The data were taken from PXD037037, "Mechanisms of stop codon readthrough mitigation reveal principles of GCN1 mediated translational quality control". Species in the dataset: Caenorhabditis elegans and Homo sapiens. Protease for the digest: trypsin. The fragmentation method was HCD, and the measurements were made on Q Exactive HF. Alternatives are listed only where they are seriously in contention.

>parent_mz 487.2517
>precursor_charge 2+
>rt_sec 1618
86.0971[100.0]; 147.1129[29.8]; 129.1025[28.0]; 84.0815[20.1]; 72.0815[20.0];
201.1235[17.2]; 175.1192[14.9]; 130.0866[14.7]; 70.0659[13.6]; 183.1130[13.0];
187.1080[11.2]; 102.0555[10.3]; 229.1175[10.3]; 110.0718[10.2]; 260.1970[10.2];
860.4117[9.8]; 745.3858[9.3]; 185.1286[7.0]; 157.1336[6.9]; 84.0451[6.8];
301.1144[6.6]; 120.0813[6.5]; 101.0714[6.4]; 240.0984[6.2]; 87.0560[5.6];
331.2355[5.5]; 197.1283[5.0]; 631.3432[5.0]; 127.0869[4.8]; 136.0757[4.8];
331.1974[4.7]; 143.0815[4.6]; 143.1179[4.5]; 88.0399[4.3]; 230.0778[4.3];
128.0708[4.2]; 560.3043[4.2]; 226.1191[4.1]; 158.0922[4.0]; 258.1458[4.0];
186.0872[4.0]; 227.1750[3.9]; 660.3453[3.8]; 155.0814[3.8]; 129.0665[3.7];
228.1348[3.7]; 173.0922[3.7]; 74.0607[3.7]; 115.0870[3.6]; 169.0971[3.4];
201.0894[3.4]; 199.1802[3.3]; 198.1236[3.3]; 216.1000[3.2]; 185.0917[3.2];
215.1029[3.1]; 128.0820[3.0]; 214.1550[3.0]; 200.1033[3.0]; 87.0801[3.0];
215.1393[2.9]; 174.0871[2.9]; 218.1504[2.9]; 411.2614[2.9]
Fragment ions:
L/I immonium	86.0971
y1	147.1129
y1-H2O	129.1025
K-NH3 immonium	84.0815
a2	201.1235
y1-NH3	130.0866
b2	229.1175
y2	260.1970
y8	860.4117
y7	745.3858
int N(deam)NA	301.1144
N immonium	87.0560
y3	331.2355
y6	631.3432
D immonium	88.0399
y5	560.3043
Peptide matches:
* LN(deam)NANDAIK, confident
PTMs: deamidation on N2 | Chemical formula: C40H68N12O16 | Intensity explained: 52% | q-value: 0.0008 | From protein: Nuclear anchorage protein 1 (anc-1, Q9N4M4) | Precursor neutral mass: 972.489 Da | Order not fixed by the main ion series: N5-D6